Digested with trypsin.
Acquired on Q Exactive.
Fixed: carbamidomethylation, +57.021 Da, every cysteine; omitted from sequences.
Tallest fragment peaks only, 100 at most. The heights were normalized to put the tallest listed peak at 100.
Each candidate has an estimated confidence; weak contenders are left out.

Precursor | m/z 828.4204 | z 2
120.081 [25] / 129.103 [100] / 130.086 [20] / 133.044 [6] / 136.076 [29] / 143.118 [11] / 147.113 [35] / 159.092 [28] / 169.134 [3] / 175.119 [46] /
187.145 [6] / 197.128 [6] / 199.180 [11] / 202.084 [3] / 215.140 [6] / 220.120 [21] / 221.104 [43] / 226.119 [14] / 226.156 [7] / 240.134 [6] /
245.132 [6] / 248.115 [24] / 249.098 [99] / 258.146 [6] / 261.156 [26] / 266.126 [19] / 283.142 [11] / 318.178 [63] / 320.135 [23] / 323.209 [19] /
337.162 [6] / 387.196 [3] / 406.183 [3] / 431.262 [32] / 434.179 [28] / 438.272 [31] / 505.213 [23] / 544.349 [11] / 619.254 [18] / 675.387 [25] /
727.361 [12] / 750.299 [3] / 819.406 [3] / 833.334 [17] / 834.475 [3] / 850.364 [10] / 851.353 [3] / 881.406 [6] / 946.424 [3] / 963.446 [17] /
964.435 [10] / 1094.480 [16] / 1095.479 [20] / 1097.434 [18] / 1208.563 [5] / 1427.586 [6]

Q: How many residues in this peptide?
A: 15 residues.

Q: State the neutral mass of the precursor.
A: 1654.826 Da, found by subtracting 1.00728 from the m/z and multiplying the difference by 2.

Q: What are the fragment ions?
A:
| m/z | ion |
|---|---|
| 147.11 | y1 |
| 261.16 | y2 |
| 318.18 | y3 |
| 431.26 | y4 |
| 544.35 | y5 |
| 675.39 | y6 |
| 266.13 | b2 |
| 337.16 | b3 |
| 129.10 | y1-H2O |
| 130.09 | y1-NH3 |
| 248.12 | b2-H2O |
| 249.10 | b2-NH3 |
| 320.14 | b3-NH3 |
| 434.18 | b4-NH3 |
| 505.21 | b5-NH3 |
| 619.25 | b6-NH3 |
| 750.30 | b7-NH3 |
| 850.36 | b8-H2O |
| 851.35 | b8-NH3 |
| 963.45 | b9-H2O |
| 964.44 | b9-NH3 |
| 1094.48 | b10-H2O |
| 1095.48 | b10-NH3 |
| 1208.56 | b11-NH3 |
| 187.15 | internal TI-CO |
| 197.13 | internal TI-H2O |
| 215.14 | internal TI |
| 245.13 | internal IM |

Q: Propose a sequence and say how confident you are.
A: QHANANMTIMLIGNK
Probability correct: 99%

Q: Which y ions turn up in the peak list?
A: y1, y2, y3, y4, y5 and y6.

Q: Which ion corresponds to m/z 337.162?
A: m/z 337.162 = b3; the first 3 residues (QHA), charge 1+.

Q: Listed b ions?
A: b2 and b3.